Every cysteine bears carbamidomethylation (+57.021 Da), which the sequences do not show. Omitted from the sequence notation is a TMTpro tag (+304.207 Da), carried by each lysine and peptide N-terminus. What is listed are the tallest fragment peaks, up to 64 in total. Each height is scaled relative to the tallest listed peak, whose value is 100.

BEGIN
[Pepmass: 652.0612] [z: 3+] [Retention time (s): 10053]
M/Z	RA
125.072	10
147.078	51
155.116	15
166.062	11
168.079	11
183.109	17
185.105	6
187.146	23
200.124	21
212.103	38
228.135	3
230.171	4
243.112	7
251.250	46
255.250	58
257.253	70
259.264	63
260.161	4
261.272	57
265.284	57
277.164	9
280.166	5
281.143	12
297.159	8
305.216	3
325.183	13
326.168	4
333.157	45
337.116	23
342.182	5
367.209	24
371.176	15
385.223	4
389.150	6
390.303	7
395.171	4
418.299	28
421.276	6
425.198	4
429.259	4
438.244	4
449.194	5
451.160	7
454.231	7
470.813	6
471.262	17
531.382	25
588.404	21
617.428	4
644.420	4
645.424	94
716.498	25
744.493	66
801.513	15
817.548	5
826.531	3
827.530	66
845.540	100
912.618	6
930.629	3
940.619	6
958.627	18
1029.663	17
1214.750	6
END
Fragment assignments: {"y1": 147.078, "int PN": 212.103, "int NI": 228.135, "y2": 260.161, "intact tag": 305.216, "a1": 390.303, "b1": 418.299, "y4-NH3": 454.231, "y4": 471.262, "b2": 531.382, "b3": 588.404, "a4": 617.428, "b4": 645.424, "a5": 716.498, "b5": 744.493, "a6": 817.548, "b6-H2O": 827.530, "b6": 845.540, "a7": 930.629, "b7-H2O": 940.619, "b7": 958.627, "b8": 1029.663, "b10": 1214.750}
Candidate sequences:
- LLGGVTIAQGGVLPNIQ | 99%
PTMs: only the fixed ones
Elemental formula: C82[13C]7H153N21[15N]2O25
Precursor mass error: +1.7 ppm
Share of listed intensity explained: 46%
Bonds covered: 12 of 16
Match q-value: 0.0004
Precursor neutral mass: 1953.162 Da
Peptide ends: one end was not made by the enzyme

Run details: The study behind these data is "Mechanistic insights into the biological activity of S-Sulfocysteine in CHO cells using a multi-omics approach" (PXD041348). In terms of species, the sample is from Cricetulus griseus. Conditions of this sample: run type: fraction series; strain: CHO-K1 GS; material: cells; extract: tryptic peptides, high pH reversed-phase fraction; fraction: fraction 4. The digesting enzyme was trypsin. Instrument for these spectra: timsTOF Pro.